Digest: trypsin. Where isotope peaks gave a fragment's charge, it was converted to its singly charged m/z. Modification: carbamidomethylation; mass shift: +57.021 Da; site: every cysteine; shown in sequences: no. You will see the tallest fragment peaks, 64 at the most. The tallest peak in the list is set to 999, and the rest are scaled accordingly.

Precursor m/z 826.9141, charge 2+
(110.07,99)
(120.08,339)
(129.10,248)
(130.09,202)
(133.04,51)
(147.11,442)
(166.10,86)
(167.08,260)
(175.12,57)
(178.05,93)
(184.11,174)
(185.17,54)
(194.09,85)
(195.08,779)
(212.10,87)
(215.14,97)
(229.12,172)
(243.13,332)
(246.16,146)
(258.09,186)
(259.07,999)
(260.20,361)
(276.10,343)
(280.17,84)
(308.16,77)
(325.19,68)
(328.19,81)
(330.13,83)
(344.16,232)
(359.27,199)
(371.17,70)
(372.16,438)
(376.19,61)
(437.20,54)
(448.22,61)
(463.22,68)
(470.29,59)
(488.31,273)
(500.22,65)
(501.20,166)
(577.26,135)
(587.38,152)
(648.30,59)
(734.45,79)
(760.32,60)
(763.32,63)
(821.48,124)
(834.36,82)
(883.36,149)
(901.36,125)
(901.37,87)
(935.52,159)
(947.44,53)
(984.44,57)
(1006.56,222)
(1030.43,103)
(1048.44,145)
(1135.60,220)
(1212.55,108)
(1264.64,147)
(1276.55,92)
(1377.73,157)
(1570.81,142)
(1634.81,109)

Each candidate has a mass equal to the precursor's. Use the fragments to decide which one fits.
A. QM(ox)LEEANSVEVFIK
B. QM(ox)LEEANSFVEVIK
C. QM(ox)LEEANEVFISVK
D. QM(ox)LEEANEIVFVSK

Answer: B (QM(ox)LEEANSFVEVIK).

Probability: 0.99
What each peak is: 120.08 is immonium F | 129.10 is y1-H2O | 130.09 is y1-NH3 | 147.11 is y1 | 212.10 is b2-CH4SO | 215.14 is int LE-CO | 229.12 is int VE | 243.13 is int LE | 258.09 is b2-H2O | 259.07 is b2-NH3 | 260.20 is y2 | 276.10 is b2 | 325.19 is b3-CH4SO | 328.19 is int VEV | 330.13 is int EEA | 359.27 is y3 | 371.17 is b3-H2O | 372.16 is b3-NH3 | 376.19 is int FVE | 448.22 is int NSFV | 463.22 is int SFVE | 470.29 is y4-H2O | 488.31 is y4 | 500.22 is b4-H2O | 501.20 is b4-NH3 | 587.38 is y5 | 734.45 is y6 | 821.48 is y7 | 901.37 is b8-H2O | 935.52 is y8 | 1006.56 is y9 | 1048.44 is b9-H2O | 1135.60 is y10 | 1264.64 is y11 | 1276.55 is b11-H2O | 1377.73 is y12